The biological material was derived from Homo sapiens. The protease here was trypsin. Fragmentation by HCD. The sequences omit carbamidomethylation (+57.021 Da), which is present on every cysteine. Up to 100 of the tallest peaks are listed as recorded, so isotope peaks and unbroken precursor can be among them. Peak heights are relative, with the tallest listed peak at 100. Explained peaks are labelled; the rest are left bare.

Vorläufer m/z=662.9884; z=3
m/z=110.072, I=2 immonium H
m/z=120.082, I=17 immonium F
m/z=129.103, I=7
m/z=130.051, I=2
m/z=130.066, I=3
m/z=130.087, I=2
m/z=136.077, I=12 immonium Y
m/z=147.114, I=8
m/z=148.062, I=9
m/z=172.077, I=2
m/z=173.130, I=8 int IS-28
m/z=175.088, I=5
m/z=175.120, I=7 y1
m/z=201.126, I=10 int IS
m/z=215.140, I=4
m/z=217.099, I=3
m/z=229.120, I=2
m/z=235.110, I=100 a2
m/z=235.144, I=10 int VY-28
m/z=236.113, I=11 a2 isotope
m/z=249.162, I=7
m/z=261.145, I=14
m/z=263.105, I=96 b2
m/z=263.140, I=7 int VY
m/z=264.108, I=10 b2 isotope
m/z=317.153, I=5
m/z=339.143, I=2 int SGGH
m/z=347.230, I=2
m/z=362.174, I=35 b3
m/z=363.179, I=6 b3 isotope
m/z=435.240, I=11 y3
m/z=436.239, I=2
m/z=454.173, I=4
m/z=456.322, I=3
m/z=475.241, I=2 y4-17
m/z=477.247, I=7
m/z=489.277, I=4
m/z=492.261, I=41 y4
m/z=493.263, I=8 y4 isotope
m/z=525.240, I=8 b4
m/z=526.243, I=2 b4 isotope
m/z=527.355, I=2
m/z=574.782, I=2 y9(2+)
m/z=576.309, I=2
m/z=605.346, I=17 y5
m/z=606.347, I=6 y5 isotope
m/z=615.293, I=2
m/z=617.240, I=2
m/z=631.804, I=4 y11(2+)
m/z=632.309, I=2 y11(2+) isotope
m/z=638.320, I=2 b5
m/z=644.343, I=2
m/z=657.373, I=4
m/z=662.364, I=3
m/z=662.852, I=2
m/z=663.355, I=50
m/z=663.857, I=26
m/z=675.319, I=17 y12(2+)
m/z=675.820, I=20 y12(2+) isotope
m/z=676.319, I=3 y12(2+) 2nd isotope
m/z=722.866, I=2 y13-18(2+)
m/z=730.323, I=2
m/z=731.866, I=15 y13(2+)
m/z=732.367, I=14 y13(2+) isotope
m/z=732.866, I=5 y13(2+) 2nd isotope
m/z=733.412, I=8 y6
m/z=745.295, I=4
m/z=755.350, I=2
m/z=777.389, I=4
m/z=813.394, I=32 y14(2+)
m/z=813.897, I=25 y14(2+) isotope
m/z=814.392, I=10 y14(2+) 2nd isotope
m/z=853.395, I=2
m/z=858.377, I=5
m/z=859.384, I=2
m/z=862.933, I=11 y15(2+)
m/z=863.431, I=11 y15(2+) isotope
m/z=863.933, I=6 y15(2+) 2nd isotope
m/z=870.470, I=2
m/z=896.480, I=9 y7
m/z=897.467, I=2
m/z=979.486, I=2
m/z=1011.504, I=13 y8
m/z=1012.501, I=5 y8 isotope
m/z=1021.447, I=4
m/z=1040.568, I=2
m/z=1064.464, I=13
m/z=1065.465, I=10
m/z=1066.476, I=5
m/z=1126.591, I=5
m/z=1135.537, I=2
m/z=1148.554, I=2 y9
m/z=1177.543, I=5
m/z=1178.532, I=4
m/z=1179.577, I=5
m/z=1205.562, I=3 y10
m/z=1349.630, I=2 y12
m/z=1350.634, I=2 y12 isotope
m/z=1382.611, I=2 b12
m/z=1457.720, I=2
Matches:
#1 DFVYISGGHDYQIGPYR (prob. 99%)
Mods: none; Elemental formula: C92H127N23O27; Explained intensity: 70%; Bonds covered: 14 of 16; Measured neutral mass: 1985.943 Da